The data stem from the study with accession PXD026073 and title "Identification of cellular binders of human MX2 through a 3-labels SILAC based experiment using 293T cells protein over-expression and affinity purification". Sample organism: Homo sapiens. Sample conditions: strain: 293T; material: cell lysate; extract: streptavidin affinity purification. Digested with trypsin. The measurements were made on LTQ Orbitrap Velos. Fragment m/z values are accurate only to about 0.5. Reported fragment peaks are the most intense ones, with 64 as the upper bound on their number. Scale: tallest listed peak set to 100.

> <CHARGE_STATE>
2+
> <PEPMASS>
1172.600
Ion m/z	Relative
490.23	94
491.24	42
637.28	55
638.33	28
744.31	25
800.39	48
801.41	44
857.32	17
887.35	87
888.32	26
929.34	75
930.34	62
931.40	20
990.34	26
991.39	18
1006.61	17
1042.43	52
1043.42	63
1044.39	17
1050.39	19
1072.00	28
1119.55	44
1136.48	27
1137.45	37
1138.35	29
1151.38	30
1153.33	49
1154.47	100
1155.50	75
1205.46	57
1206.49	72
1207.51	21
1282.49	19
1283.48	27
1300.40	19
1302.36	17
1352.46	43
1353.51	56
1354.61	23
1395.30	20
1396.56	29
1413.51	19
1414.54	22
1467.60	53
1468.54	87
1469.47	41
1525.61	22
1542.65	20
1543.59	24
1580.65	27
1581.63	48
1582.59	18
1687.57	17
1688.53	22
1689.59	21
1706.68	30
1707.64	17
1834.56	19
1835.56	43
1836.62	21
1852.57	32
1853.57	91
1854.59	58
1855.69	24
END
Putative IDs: {"SILADDFLDFYLEYFPELK[Label:13C(6)]": "fairly confident, 90%"}
Modifications: a heavy SILAC label on K19 | Backbone bonds with an ion: 5 of 18 | Protein match: Aminopeptidase B (RNPEP, Q9H4A4) | Protein positions: 449-467 | Protein's organism: Homo sapiens | Neutral mass: 2343.185 Da | Residues the ladder does not order: S1-D9, Y14-K19
Fragment matches: 990.34 = b9+, 1137.45 = b10+, 1300.40 = b11+, 1413.51 = b12+, 1542.65 = b13+, 744.31 = b7-H2O+, 857.32 = b8-H2O+, 1119.55 = b10-H2O+, 1282.49 = b11-H2O+, 991.39 = b9+ isotope, 1138.35 = b10+ isotope